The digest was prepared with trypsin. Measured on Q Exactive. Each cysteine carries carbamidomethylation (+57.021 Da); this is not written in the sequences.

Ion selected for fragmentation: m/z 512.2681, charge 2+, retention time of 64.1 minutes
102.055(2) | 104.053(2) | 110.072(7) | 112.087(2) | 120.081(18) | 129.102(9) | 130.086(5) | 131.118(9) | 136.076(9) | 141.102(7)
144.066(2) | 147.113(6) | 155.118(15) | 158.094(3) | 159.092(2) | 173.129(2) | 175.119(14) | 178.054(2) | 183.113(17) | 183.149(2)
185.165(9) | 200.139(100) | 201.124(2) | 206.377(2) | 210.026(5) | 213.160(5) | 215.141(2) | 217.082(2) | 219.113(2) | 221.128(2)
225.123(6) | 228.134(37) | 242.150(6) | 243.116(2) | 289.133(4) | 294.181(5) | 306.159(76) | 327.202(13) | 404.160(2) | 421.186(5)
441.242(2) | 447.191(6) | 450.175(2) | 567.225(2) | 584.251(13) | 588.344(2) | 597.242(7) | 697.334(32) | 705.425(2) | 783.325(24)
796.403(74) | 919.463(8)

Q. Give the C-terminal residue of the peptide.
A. Residue: arginine (R).

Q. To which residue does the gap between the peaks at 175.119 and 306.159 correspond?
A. Subtraction gives 131.040, which matches the residue mass of methionine (M) (131.040).

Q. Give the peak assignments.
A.
- 104.053: Imm-M
- 112.087: Imm-R-NH3
- 136.076: Imm-Y
- 158.094: y1-NH3
- 175.119: y1
- 185.165: int. IV-CO
- 200.139: a2
- 213.160: int. IV
- 228.134: b2
- 289.133: y2-NH3
- 306.159: y2
- 327.202: b3
- 404.160: y3-NH3
- 421.186: y3
- 567.225: y4-NH3
- 584.251: y4
- 697.334: y5
- 796.403: y6

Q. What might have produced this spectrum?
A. NIVLYDMR, high, 99%